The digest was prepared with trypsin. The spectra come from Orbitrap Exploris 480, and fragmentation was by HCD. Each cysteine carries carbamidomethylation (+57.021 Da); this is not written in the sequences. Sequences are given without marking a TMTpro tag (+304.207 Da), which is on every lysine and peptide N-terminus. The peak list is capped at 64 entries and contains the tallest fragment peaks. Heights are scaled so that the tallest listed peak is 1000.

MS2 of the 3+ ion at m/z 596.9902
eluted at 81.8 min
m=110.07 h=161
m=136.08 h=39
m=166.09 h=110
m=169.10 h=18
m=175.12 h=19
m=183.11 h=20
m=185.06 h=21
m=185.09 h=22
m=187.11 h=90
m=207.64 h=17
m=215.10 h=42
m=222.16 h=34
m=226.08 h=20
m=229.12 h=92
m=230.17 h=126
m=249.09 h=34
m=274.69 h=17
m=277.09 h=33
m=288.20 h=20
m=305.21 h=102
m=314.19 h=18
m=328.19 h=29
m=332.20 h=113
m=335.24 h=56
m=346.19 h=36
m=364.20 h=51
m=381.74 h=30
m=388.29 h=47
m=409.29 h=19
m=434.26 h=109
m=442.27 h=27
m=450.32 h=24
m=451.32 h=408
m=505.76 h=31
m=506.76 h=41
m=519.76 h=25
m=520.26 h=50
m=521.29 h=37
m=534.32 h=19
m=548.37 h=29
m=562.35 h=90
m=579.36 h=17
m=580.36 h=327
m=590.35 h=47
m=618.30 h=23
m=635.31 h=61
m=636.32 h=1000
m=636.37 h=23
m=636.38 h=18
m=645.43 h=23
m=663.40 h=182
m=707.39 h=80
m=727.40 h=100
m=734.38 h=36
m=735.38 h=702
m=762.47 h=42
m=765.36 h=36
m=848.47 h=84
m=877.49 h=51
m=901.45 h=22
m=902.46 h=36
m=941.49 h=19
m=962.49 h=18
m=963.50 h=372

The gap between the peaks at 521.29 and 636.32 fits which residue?
Gap: 115.03 | Match: aspartate (D) | Residue mass: 115.03

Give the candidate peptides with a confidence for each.
ESDVIDVM[Oxidation]EK
Confidence in the match: high
Alternative assignments: none

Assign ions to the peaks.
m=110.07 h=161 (unassigned)
m=136.08 h=39 (unassigned)
m=166.09 h=110 (unassigned)
m=169.10 h=18 (unassigned)
m=175.12 h=19 (unassigned)
m=183.11 h=20 (unassigned)
m=185.06 h=21 (unassigned)
m=185.09 h=22 (unassigned)
m=187.11 h=90 (internal DV-CO)
m=207.64 h=17 (unassigned)
m=215.10 h=42 (internal DV)
m=222.16 h=34 (unassigned)
m=226.08 h=20 (unassigned)
m=229.12 h=92 (internal ID)
m=230.17 h=126 (unassigned)
m=249.09 h=34 (internal M[Oxidation]E-CO)
m=274.69 h=17 (unassigned)
m=277.09 h=33 (internal M[Oxidation]E)
m=288.20 h=20 (unassigned)
m=305.21 h=102 (intact tag)
m=314.19 h=18 (unassigned)
m=328.19 h=29 (internal DVI)
m=332.20 h=113 (y3-CH4SO 2+)
m=335.24 h=56 (unassigned)
m=346.19 h=36 (unassigned)
m=364.20 h=51 (y3 2+)
m=381.74 h=30 (unassigned)
m=388.29 h=47 (unassigned)
m=409.29 h=19 (unassigned)
m=434.26 h=109 (b1)
m=442.27 h=27 (unassigned)
m=450.32 h=24 (unassigned)
m=451.32 h=408 (y1)
m=505.76 h=31 (unassigned)
m=506.76 h=41 (unassigned)
m=519.76 h=25 (unassigned)
m=520.26 h=50 (unassigned)
m=521.29 h=37 (b2)
m=534.32 h=19 (unassigned)
m=548.37 h=29 (unassigned)
m=562.35 h=90 (y2-H2O)
m=579.36 h=17 (unassigned)
m=580.36 h=327 (y2)
m=590.35 h=47 (unassigned)
m=618.30 h=23 (b3-H2O)
m=635.31 h=61 (unassigned)
m=636.32 h=1000 (b3)
m=636.37 h=23 (unassigned)
m=636.38 h=18 (unassigned)
m=645.43 h=23 (unassigned)
m=663.40 h=182 (y3-CH4SO)
m=707.39 h=80 (a4)
m=727.40 h=100 (y3)
m=734.38 h=36 (unassigned)
m=735.38 h=702 (b4)
m=762.47 h=42 (y4-CH4SO)
m=765.36 h=36 (unassigned)
m=848.47 h=84 (b5)
m=877.49 h=51 (y5-CH4SO)
m=901.45 h=22 (unassigned)
m=902.46 h=36 (unassigned)
m=941.49 h=19 (y5)
m=962.49 h=18 (unassigned)
m=963.50 h=372 (b6)

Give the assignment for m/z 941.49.
The peak at m/z 941.49 belongs to y5, i.e. the last 5 residues (DVMEK), charge 1+.